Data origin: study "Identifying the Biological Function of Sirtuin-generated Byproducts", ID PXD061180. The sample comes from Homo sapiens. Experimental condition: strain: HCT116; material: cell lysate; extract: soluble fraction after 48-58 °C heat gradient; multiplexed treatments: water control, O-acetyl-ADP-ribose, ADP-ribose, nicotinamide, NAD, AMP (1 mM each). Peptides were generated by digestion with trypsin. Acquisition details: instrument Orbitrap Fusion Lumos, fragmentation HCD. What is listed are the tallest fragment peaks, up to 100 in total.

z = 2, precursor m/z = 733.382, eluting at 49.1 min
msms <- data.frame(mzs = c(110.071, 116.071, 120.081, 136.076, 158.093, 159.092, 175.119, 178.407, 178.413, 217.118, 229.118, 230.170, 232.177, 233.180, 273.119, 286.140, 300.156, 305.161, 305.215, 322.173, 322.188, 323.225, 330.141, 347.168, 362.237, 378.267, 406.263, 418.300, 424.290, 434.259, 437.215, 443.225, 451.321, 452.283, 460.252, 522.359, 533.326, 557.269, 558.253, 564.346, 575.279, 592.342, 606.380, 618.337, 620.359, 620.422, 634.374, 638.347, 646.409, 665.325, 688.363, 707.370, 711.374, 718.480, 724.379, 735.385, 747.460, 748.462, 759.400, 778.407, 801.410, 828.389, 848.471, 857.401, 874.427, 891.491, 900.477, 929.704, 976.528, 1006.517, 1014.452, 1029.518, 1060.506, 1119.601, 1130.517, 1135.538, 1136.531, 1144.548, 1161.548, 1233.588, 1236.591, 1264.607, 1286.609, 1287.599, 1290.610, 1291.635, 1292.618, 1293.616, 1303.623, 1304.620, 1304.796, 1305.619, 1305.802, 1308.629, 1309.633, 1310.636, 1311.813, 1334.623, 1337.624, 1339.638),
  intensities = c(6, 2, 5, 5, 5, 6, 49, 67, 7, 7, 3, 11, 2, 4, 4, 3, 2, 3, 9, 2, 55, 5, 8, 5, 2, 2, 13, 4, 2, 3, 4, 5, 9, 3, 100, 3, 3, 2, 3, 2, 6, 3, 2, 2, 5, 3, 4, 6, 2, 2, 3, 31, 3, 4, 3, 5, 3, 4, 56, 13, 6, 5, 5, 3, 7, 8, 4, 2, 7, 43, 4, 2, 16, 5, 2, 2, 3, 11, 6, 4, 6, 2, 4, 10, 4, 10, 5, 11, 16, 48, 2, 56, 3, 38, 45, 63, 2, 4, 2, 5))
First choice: [TMTpro]-TWDALDLGDR, very strong
Formula: C58[13C]7H101N15[15N]2O21 | Monoisotopic mass: 1464.7533 Da | Organism: Homo sapiens | Neutral mass: 1464.749 Da | Cleavage: one end was not made by the enzyme
Ions assigned:
y4	460.252
y7	759.400
y1	175.119
b6	1006.517
b3	707.370
y9	1060.506
b1	406.263
b4	778.407
intact tag	305.215
b5	891.491
y3-NH3	330.141
y8	874.427
imm(W)	159.092
y5	575.279
y1-NH3	158.093
y4-NH3	443.225
b7	1119.601
y3	347.168
y2-NH3	273.119
b2	592.342
y8-NH3	857.401
y5-NH3	558.253
int DLG	286.140
precursor-H2O++	724.379
y6	688.363
a2	564.346
int DAL	300.156
a1	378.267
y5-H2O	557.269